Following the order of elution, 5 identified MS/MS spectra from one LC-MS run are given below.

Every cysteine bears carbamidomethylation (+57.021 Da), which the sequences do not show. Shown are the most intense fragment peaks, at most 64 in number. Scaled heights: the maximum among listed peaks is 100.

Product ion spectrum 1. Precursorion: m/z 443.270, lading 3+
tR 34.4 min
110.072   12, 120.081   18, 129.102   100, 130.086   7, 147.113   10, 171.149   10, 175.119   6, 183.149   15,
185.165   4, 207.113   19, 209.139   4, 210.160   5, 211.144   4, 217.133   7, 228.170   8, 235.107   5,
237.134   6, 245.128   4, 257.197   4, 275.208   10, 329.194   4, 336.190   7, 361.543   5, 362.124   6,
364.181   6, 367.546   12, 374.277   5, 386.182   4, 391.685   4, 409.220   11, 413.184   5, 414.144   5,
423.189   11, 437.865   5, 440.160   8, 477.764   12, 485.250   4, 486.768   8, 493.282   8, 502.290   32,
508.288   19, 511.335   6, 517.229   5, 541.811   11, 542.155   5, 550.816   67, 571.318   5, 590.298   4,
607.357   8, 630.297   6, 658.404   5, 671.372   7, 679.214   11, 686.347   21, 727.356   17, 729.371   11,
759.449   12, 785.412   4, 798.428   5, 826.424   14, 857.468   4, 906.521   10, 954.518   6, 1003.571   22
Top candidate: KVPPFTFHVKK
Certainty: 99%
Chemical formula: C66H102N16O13
Intensity explained: 61%
Bonds covered: 9 of 10
Residues the ladder does not order: K1-V2
Interpreted peaks: {"110.072": "immonium H", "120.081": "immonium F", "129.102": "y1-H2O", "130.086": "y1-NH3", "147.113": "y1", "210.160": "b2-H2O", "211.144": "b2-NH3", "228.170": "b2", "257.197": "y2-H2O", "275.208": "y2", "367.546": "y9(3+)", "374.277": "y3", "386.182": "internal TFH", "477.764": "b8(2+)", "485.250": "internal TFHV", "493.282": "y8-H2O(2+)", "502.290": "y8(2+)", "511.335": "y4", "541.811": "y9-H2O(2+)", "550.816": "y9(2+)", "590.298": "internal PPFTF", "658.404": "y5", "727.356": "internal PPFTFH", "729.371": "internal PFTFHV", "759.449": "y6", "906.521": "y7", "954.518": "b8", "1003.571": "y8"}

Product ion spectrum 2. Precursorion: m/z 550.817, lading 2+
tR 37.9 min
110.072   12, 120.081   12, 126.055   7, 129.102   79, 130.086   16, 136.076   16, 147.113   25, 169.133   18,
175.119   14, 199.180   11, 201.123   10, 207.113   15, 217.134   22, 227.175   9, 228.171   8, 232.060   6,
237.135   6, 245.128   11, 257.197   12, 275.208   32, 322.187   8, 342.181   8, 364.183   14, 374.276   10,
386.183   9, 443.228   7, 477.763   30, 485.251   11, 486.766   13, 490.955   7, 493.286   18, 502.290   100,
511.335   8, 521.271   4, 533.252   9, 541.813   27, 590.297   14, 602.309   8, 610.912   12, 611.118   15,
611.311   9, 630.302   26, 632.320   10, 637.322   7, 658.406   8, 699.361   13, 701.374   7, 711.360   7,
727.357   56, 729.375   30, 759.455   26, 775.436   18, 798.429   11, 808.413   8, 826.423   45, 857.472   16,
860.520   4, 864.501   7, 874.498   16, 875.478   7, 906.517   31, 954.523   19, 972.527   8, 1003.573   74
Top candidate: PPFTFHVKK
Certainty: 99%
Chemical formula: C55H81N13O11
Intensity explained: 75%
Bonds covered: 8 of 8
Residues the ladder does not order: none
Interpreted peaks: {"110.072": "immonium H", "120.081": "immonium F", "129.102": "y1-H2O", "130.086": "y1-NH3", "147.113": "y1", "217.134": "internal PF-CO", "228.171": "internal VK", "237.135": "internal HV", "245.128": "internal PF", "257.197": "y2-H2O", "275.208": "y2", "342.181": "b3", "364.183": "b6(2+)", "374.276": "y3", "386.183": "internal TFH", "443.228": "b4", "477.763": "b8(2+)", "485.251": "internal TFHV", "493.286": "y8-H2O(2+)", "502.290": "y8(2+)", "511.335": "y4", "533.252": "internal FTFH", "541.813": "parent-H2O(2+)", "590.297": "b5", "630.302": "internal PFTFH", "658.406": "y5", "699.361": "a6", "727.357": "b6", "729.375": "internal PFTFHV", "759.455": "y6", "798.429": "a7", "808.413": "b7-H2O", "826.423": "b7", "906.517": "y7", "954.523": "b8", "1003.573": "y8"}

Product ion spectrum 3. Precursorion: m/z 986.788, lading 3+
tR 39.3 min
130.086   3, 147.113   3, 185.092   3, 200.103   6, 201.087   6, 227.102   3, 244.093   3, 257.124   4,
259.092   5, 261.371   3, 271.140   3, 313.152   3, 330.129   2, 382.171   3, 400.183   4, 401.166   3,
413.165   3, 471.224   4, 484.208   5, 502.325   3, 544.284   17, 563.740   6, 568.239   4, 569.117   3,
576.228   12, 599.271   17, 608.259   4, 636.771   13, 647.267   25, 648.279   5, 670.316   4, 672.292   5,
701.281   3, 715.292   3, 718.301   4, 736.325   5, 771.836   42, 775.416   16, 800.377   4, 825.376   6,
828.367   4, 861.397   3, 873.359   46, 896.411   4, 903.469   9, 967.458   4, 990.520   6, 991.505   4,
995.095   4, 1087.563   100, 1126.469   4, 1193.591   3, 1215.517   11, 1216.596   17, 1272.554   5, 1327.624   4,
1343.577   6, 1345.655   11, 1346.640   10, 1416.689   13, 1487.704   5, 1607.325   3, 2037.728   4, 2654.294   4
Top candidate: YPDAEAPEPSSAGAQAAEEPSGAGSEELIK
Certainty: 90%
Next best: PYDAEAPEPSSAGAQAAEEPSGAGSEELIK 5%
The order of two neighbouring residues is in doubt.
Chemical formula: C125H192N32O51
Intensity explained: 65%
Bonds covered: 16 of 29
Residues the ladder does not order: Y1-E5, P7-E8, P9-A12, G22-A23, G24-E26, E27-I29
Interpreted peaks (first sequence): {"130.086": "y1-NH3", "147.113": "y1", "185.092": "internal PS", "200.103": "internal AQ", "201.087": "internal AE", "227.102": "internal PE", "257.124": "internal GAQ", "259.092": "internal EE", "271.140": "internal AQA", "313.152": "internal PSGA", "330.129": "internal AEE", "400.183": "internal QAAE", "401.166": "internal EPSS", "413.165": "internal PDAE", "502.325": "y4", "544.284": "y11(2+)", "576.228": "b5", "647.267": "b6", "775.416": "y7", "873.359": "b8", "903.469": "y9", "990.520": "y10", "1087.563": "y11", "1126.469": "b11-H2O", "1215.517": "b12", "1216.596": "y12", "1272.554": "b13", "1327.624": "y13-H2O", "1343.577": "b14", "1345.655": "y13", "1416.689": "y14", "1487.704": "y15"}

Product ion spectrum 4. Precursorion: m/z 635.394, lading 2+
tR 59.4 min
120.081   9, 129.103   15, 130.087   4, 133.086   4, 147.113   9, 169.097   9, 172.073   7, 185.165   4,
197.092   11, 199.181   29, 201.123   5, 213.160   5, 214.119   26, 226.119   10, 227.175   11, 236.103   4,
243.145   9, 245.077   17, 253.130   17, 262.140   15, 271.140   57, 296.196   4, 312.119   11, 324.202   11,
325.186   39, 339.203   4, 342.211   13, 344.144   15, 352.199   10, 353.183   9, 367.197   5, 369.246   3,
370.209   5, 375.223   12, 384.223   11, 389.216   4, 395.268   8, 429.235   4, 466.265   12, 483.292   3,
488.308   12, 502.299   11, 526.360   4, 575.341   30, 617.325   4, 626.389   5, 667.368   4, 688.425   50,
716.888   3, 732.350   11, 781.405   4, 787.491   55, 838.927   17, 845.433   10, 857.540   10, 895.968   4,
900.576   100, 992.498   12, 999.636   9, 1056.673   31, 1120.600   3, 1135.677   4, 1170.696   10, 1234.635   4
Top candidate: VNGVLVLSLLDK
Certainty: 99%
Chemical formula: C58H104N14O17
Intensity explained: 69%
Bonds covered: 10 of 11
Residues the ladder does not order: V1-N2
Interpreted peaks: {"129.103": "y1-H2O", "130.087": "y1-NH3", "147.113": "y1", "172.073": "internal NG", "185.165": "internal VL-CO", "197.092": "b2-NH3", "199.181": "internal LL-CO", "201.123": "internal LS", "213.160": "internal VL", "214.119": "b2", "227.175": "internal LL", "243.145": "a3", "253.130": "b3-H2O", "262.140": "y2", "271.140": "b3", "342.211": "a4", "352.199": "b4-H2O", "353.183": "b4-NH3", "370.209": "b4", "375.223": "y3", "384.223": "internal NGVL", "429.235": "internal SLLD", "466.265": "b5-NH3", "483.292": "b5", "488.308": "y4", "575.341": "y5", "626.389": "parent-H2O(2+)", "688.425": "y6", "787.491": "y7", "900.576": "y8", "999.636": "y9", "1056.673": "y10"}

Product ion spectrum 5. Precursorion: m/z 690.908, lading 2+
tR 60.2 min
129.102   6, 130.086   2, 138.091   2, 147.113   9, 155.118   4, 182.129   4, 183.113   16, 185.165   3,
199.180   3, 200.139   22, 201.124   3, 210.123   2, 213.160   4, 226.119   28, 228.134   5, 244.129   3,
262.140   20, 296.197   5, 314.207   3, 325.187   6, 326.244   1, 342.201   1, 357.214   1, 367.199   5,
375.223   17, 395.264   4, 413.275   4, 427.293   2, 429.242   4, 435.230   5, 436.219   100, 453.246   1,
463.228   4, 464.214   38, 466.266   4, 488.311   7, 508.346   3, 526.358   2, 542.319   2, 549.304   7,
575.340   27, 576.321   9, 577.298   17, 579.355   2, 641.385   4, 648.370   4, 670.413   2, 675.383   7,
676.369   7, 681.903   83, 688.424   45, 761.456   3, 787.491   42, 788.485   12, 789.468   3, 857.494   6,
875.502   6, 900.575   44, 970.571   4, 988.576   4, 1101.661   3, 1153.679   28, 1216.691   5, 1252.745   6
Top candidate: [Gln->pyro-Glu]-QVNGVLVLSLLDK
Certainty: 99%
Chemical formula: C63H109N15O19
Intensity explained: 65%
Bonds covered: 8 of 12
Residues the ladder does not order: Q1-V5
Interpreted peaks: {"129.102": "y1-H2O", "130.086": "y1-NH3", "147.113": "y1", "183.113": "a2", "185.165": "internal VL-CO", "201.124": "internal LS", "213.160": "internal VL", "244.129": "y2-H2O", "262.140": "y2", "296.197": "internal LSL-H2O", "314.207": "internal LSL", "326.244": "internal LVL", "342.201": "internal LLD", "357.214": "y3-H2O", "375.223": "y3", "413.275": "internal LVLS", "427.293": "internal LSLL", "463.228": "b5-H2O", "464.214": "b5-NH3", "488.311": "y4", "575.340": "y5", "577.298": "b6-NH3", "670.413": "y6-H2O", "675.383": "b7-H2O", "676.369": "b7-NH3", "681.903": "parent-H2O(2+)", "688.424": "y6", "787.491": "y7", "875.502": "b9-H2O", "900.575": "y8", "988.576": "b10-H2O", "1101.661": "b11-H2O", "1153.679": "y11-NH3", "1216.691": "b12-H2O", "1252.745": "y12-NH3"}

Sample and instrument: The sample was prepared from Homo sapiens. Fragmentation was carried out by HCD.